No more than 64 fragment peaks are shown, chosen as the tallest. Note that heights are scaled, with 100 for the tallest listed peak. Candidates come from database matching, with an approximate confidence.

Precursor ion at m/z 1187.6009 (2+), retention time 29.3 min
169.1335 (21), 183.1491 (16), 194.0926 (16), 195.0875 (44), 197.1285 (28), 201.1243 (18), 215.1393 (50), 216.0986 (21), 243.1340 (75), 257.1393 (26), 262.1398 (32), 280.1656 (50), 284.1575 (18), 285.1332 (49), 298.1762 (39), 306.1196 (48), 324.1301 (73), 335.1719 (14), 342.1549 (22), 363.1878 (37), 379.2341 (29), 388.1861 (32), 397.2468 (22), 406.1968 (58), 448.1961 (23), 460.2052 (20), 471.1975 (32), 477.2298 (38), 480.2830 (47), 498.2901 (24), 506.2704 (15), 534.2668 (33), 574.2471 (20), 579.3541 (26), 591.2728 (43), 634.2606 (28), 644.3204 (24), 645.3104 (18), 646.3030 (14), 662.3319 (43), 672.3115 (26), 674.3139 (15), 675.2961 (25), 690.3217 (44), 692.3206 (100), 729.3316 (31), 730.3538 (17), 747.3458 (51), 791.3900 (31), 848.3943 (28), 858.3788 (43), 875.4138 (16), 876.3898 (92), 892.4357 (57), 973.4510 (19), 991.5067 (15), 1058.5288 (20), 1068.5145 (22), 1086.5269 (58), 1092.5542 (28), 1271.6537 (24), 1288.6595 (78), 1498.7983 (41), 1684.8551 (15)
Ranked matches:
* EIYFHGEPIPVTVTVTNNTDK [0.99]
Mods: none
Formula: C107H164N26O35
Monoisotopic mass: 2373.1852 Da
Bonds covered: 15 of 20
Ions assigned:
169.1335 → int(PV-CO)
195.0875 → int(HG)
197.1285 → int(PV)
201.1243 → int(VT)
215.1393 → a2
216.0986 → int(TN)
243.1340 → b2
257.1393 → int(FH-CO)
262.1398 → y2
280.1656 → int(PVT-H2O)
285.1332 → int(FH)
298.1762 → int(PVT)
306.1196 → int(HGE-H2O)
324.1301 → int(HGE)
342.1549 → int(FHG)
363.1878 → y3
388.1861 → b3-H2O
397.2468 → int(PVTV)
406.1968 → b3
448.1961 → int(YFH)
460.2052 → y4-NH3
471.1975 → int(FHGE)
477.2298 → y4
498.2901 → int(PVTVT)
574.2471 → y5-NH3
591.2728 → y5
662.3319 → a5
672.3115 → b5-H2O
674.3139 → y6-H2O
675.2961 → y6-NH3
690.3217 → b5
692.3206 → y6
729.3316 → b6-H2O
747.3458 → b6
791.3900 → y7
848.3943 → a7
858.3788 → b7-H2O
875.4138 → y8-NH3
876.3898 → b7
892.4357 → y8
991.5067 → y9
1058.5288 → a9
1068.5145 → b9-H2O
1086.5269 → b9
1092.5542 → y10
1271.6537 → y12-NH3
1498.7983 → y14

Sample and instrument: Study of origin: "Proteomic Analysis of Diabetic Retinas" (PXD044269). Source species: Mus musculus. Conditions of this sample: strain: C57BL/6J; material: retina; extract: global proteome (no glycan enrichment). The digest was prepared with trypsin. Instrument: LTQ Orbitrap Velos, HCD.